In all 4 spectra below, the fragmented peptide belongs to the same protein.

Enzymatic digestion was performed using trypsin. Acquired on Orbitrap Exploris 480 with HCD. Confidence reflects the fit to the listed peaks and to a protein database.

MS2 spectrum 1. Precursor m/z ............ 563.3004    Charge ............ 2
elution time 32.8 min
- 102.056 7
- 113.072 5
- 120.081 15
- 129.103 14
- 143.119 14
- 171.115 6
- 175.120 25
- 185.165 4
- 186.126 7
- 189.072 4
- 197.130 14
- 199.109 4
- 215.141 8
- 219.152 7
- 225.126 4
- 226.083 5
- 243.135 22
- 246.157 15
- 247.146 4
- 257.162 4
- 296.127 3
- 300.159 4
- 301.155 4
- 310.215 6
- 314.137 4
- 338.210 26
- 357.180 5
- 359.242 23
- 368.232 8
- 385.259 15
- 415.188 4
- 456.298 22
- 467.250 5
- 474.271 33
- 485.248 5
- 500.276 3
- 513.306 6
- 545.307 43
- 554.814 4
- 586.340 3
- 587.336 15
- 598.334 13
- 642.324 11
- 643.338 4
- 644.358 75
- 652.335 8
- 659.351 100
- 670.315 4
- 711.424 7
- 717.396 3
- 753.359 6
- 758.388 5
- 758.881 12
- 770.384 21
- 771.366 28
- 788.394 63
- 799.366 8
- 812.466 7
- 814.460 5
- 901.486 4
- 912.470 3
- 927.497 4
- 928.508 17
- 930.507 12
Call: [Gln->pyro-Glu]-QLLENADLAR
Certainty: very strong, 99%
Marked peaks:
102.056 immonium E
175.120 y_1
197.130 a_2
215.141 int. LE-CO
225.126 b_2
243.135 int. LE
246.157 y_2
300.159 int. ADL
310.215 a_3
338.210 b_3
357.180 int. LEN
359.242 y_3
467.250 b_4
474.271 y_4
545.307 y_5
642.324 y_6-NH3
652.335 b_6
659.351 y_6
770.384 y_7-H2O
771.366 y_7-NH3
788.394 y_7
901.486 y_8
Looks chimeric with: GKDIVFVGGGIGMAPLR [z=3] - b_2 186.126, y_3 385.259, y_4 456.298, b_5 513.306, y_5 587.336, y_6 644.358, y_8 814.460, y_10 928.508, b_10 930.507

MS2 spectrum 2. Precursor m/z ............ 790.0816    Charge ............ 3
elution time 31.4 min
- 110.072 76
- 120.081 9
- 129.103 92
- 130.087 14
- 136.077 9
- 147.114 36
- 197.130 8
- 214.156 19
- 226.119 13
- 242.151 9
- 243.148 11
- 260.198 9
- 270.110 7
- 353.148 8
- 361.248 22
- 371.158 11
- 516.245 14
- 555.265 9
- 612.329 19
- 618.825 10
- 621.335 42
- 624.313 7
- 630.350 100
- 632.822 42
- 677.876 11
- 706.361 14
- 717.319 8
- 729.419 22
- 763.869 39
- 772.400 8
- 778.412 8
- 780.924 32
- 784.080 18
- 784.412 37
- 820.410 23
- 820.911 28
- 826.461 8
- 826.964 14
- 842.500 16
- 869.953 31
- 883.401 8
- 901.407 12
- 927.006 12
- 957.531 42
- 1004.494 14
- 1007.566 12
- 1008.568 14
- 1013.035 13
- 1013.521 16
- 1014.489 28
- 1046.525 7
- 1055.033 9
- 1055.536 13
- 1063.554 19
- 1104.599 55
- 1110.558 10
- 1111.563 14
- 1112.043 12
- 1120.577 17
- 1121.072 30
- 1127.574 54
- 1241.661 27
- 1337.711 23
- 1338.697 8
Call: KNTGDNSPSIIHFDIVPGDTLK
Certainty: very strong, 99%
Marked peaks:
110.072 immonium H
120.081 immonium F
129.103 y_1-H2O
130.087 y_1-NH3
147.114 y_1
197.130 int. VP
226.119 b_2-NH3
243.148 b_2
260.198 y_2
270.110 int. PGD
361.248 y_3
371.158 int. PGDT
516.245 b_5
621.335 y_11^2+
624.313 b_12-NH3^2+
630.350 y_6
632.822 b_12^2+
677.876 y_12^2+
706.361 b_13^2+
717.319 b_7
729.419 y_7
763.869 b_14^2+
784.080 precursor-H2O^3+
784.412 precursor-NH3^3+
820.410 b_15^2+
820.911 b_15^2+ M+1
826.461 y_15^2+
826.964 y_15^2+ M+1
842.500 y_8
869.953 b_16^2+
883.401 b_9-H2O
901.407 b_9
927.006 y_17^2+
957.531 y_9
1004.494 b_19^2+
1013.035 y_19^2+
1014.489 b_10
1055.033 b_20^2+
1055.536 b_20^2+ M+1
1063.554 y_20^2+
1104.599 y_10
1110.558 b_11-NH3
1111.563 b_21^2+
1120.577 y_21^2+
1121.072 y_21^2+ M+1
1127.574 b_11
1241.661 y_11
1337.711 y_12-NH3

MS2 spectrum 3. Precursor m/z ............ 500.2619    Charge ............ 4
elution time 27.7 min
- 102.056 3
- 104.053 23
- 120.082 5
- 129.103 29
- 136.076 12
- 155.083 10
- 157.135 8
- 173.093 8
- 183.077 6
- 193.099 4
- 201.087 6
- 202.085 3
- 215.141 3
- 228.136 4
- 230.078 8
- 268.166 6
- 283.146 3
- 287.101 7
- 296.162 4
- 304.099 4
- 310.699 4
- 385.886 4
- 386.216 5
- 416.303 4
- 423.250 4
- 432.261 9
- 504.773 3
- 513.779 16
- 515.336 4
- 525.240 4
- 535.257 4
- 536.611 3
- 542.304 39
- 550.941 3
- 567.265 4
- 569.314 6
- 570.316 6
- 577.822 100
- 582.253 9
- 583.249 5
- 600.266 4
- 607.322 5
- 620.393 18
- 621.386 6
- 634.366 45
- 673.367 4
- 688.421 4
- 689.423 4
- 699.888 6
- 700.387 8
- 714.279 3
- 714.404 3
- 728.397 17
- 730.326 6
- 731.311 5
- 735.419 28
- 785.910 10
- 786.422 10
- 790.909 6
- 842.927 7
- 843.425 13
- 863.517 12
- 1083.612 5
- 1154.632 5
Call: EAINDGMIAGYKDGFLRK
Certainty: very strong, 99%
Marked peaks:
102.056 a_1
104.053 immonium M
120.082 immonium F
129.103 y_1-H2O
136.076 immonium Y
173.093 a_2
183.077 b_2-H2O
201.087 b_2
202.085 int. ND-CO
228.136 int. IN
230.078 int. ND
287.101 int. NDG
296.162 b_3-H2O
304.099 int. DGM
310.699 y_5^2+
416.303 y_3
423.250 y_11^3+
432.261 y_7^2+
525.240 b_5-H2O
542.304 y_9^2+
569.314 y_10-NH3^2+
577.822 y_10^2+
582.253 b_6-H2O
600.266 b_6
620.393 y_5
634.366 y_11^2+
699.888 y_12^2+
700.387 y_12^2+ M+1
714.279 b_7-NH3
728.397 y_13^2+
731.311 b_7
735.419 y_6
785.910 y_14^2+
842.927 y_15^2+
843.425 y_15^2+ M+1
863.517 y_7
1083.612 y_9
1154.632 y_10

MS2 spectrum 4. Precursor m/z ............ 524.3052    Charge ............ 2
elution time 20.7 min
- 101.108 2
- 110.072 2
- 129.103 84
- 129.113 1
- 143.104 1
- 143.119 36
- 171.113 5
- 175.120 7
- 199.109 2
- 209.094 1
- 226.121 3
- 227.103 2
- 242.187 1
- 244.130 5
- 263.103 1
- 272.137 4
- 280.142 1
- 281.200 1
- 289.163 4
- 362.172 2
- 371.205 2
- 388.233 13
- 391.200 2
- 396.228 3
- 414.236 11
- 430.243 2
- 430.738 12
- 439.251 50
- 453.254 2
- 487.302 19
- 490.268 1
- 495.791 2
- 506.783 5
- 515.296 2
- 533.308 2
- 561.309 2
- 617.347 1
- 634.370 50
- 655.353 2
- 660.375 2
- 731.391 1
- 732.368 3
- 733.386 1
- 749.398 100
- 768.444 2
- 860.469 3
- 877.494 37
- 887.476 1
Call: GIKDFVVNR
Certainty: very strong, 99%
Marked peaks:
101.108 immonium K
129.113 immonium R
143.119 a_2
171.113 b_2
175.120 y_1
199.109 b_4-NH3^2+
242.187 int. IK
244.130 int. KD
263.103 int. DF
272.137 y_2-NH3
281.200 b_3-H2O
289.163 y_2
362.172 int. DFV
371.205 y_3-NH3
388.233 y_3
391.200 int. KDF
396.228 b_4-H2O
414.236 b_4
430.243 y_7-H2O^2+
430.738 y_7-NH3^2+
439.251 y_7^2+
487.302 y_4
490.268 int. KDFV
495.791 y_8^2+
515.296 precursor-H2O^2+
533.308 a_5
561.309 b_5
617.347 y_5-NH3
634.370 y_5
660.375 b_6
731.391 y_6-H2O
732.368 y_6-NH3
749.398 y_6
860.469 y_7-NH3
877.494 y_7

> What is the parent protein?
Fumarate hydratase (C3Y92_04755, A0A4P6HYZ6, Solidesulfovibrio carbinolicus).

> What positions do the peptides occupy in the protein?
QLLENADLAR (50-59), EAINDGMIAGYKDGFLRK (91-108), KNTGDNSPSIIHFDIVPGDTLK (117-138), GIKDFVVNR (165-173).

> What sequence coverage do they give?
Together they cover 59 out of 279 residues (21%).